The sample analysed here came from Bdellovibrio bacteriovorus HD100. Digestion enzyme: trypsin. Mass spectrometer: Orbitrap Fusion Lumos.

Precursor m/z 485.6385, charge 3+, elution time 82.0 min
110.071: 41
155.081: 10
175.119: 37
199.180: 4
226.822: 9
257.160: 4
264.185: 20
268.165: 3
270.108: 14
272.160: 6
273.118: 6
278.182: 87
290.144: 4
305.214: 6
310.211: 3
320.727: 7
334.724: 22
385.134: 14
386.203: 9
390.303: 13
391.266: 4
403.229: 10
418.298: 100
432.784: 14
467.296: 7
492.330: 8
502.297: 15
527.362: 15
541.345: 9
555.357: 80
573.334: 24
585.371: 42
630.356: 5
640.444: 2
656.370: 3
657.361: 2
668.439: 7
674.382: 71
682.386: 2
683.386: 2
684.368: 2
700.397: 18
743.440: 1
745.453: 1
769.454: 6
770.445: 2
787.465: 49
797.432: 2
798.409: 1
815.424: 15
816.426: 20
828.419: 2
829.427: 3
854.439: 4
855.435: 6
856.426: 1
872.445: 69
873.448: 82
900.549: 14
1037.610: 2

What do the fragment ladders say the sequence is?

Neutral mass 1453.894 Da (precursor m/z 485.6385, 3+).

We read the y series from the C-terminus, starting from water plus a proton (19.018):
y1 175.119: +156.101 = R
y2 290.144: +115.025 = D
y3 403.229: +113.085 = L/I
y4 502.297: +99.068 = V
y5 573.334: +71.037 = A
y6 674.382: +101.048 = T
y7 787.465: +113.083 = L/I
y8 900.549: +113.084 = L/I
y9 1037.610: +137.061 = H
Taking the last y ion from MH+ leaves 417.29 = L/I with the terminal +304.21

b ions in order from the N-terminus, measured from a proton (1.007):
b1 418.298: +417.291 = L/I with the terminal +304.21
b2 555.357: +137.059 = H
b3 668.439: +113.082 = L/I

Matched to (tmtpro)-LHLLTAVLDR, 1453.894 Da calc. The masses do not tell L from I, so that choice is not read from the ladders.

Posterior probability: 99%
Assigned peaks: {"110.07": "immonium H", "175.12": "y1", "272.16": "TAV internal", "273.12": "y2-17", "278.18": "b2(2+)", "290.14": "y2", "305.21": "tag ion", "334.72": "b3(2+)", "386.20": "y3-17", "390.30": "a1", "391.27": "b4(2+)", "403.23": "y3", "418.30": "b1", "432.78": "b5-18(2+)", "502.30": "y4", "527.36": "a2", "555.36": "b2", "573.33": "y5", "640.44": "a3", "656.37": "y6-18", "657.36": "y6-17", "668.44": "b3", "674.38": "y6", "769.45": "y7-18", "770.45": "y7-17", "787.47": "y7", "900.55": "y8", "1037.61": "y9"}